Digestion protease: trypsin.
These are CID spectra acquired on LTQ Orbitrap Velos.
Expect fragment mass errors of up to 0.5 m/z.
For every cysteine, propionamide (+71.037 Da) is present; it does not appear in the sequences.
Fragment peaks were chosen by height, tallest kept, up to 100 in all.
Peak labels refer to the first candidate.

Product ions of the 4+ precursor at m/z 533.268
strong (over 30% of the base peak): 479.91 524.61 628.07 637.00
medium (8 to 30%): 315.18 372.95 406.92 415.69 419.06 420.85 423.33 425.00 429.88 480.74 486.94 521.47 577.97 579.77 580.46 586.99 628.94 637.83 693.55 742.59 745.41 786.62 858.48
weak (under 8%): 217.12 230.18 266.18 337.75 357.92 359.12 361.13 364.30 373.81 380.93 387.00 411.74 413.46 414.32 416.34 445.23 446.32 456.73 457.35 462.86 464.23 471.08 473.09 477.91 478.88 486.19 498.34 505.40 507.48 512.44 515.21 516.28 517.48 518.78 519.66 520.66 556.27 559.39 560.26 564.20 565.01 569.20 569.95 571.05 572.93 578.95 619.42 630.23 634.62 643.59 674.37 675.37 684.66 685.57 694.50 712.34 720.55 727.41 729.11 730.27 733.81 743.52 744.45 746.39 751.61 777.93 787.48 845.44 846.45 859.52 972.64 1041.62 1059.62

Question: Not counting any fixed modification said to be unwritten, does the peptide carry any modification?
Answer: No.

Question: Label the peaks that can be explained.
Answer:
y_4: 498.34
y_5++ +M: 315.18
y_7 +TD: 845.44
y_7++: 423.33
y_8++ +L: 479.91
y_10++ +SI: 579.77
y_11++ +N: 637.00
y_11+++: 425.00
y_12++ +L: 693.55
y_13++ +A: 729.11
y_14++ +D: 786.62
y_14+++: 524.61
b_2 +TK: 230.18
b_5 +DTL: 559.39
b_6 +D: 674.37
b_7 +A: 745.41
b_8 +L: 858.48
b_8++: 429.88
b_9++ +N: 486.94
b_11++ +SI: 586.99
b_12++ +L: 643.59
b_10-H2O++: 521.47
b_11-H2O++: 577.97
b_14-H2O++: 742.59
b_5 isotope: 560.26
b_6 isotope: 675.37
b_7 isotope: 746.39
y_7 isotope: 846.45
b_8 isotope: 859.52

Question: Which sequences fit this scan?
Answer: TKDTLDALNSILTDMHEGR (prob. 99%)

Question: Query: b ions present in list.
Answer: b2, b5, b6, b7, b8, b9, b11 and b12.

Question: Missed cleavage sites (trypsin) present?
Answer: Total missed: 1 (after K2).

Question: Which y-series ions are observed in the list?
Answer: y4, y5, y7, y8, y10, y11, y12, y13 and y14.

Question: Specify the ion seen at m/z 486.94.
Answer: m/z 486.94, ion b_9++, the first 9 residues (TKDTLDALN), charge 2+.